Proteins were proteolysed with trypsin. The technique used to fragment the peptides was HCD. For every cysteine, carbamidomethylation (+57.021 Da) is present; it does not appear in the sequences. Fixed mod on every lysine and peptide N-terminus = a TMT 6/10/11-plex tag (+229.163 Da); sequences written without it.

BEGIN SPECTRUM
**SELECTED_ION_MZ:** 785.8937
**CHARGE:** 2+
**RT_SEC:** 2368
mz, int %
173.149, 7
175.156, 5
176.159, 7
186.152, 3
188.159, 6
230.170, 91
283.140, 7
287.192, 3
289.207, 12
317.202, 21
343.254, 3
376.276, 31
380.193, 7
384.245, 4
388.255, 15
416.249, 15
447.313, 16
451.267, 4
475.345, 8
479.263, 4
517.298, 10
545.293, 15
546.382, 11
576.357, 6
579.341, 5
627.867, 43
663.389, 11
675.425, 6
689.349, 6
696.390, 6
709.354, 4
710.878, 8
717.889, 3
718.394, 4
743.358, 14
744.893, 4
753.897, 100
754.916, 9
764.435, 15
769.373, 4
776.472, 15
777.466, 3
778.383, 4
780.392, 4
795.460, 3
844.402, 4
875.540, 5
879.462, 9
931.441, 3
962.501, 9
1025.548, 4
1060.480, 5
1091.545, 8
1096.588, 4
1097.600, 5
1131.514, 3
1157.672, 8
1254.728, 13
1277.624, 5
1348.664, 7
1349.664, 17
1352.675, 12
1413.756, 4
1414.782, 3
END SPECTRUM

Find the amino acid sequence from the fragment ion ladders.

Since the precursor at m/z 785.8937 has charge 2+, its neutral mass is 1569.773 Da.

y ladder, read from the C-terminal end, beginning with water plus a proton (19.018):
y1 376.276: +357.258 = K(+229.16)
y2 447.313: +71.037 = A
y3 576.357: +129.044 = E
y4 663.389: +87.032 = S
y5 764.435: +101.046 = T
y6 879.462: +115.027 = D
The gap from the last y ion to the whole peptide (MH+) is 691.32, which corresponds to unidentified residues

b series, N-terminal end first, starting from the mass of a proton (1.007):
b1 416.249: +415.242 = W with the terminal +229.16
b2 545.293: +129.044 = E

Joining the ladders at b 545.293 and y 879.462: 147.03 = M(+15.99)

Peptide matched to the spectrum: WEM(+15.99)DTSEAK, computed mass 1569.775 Da.

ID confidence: firm
Ion assignments: 753.897: prec-CH4SO^2, 230.170: whole tag, 376.276: y1, 447.313: y2, 764.435: y5, 416.249: b1, 545.293: b2, 388.255: a1, 743.358: b4-CH4SO, 663.389: y4, 517.298: a2, 879.462: y6, 962.501: y7-CH4SO, 1091.545: y8-CH4SO, 576.357: y3, 1060.480: b7-CH4SO, 844.402: b5-CH4SO, 1131.514: b8-CH4SO, 931.441: b6-CH4SO
Another precursor seems to contribute: SPPGQVTEAVK (2+), giving 475.345: y2, 546.382: y3, 675.425: y4, 696.390: b5, 776.472: y5, 795.460: b6, 875.540: y6, 1025.548: b8, 1096.588: b9, 1157.672: y9, 1254.728: y10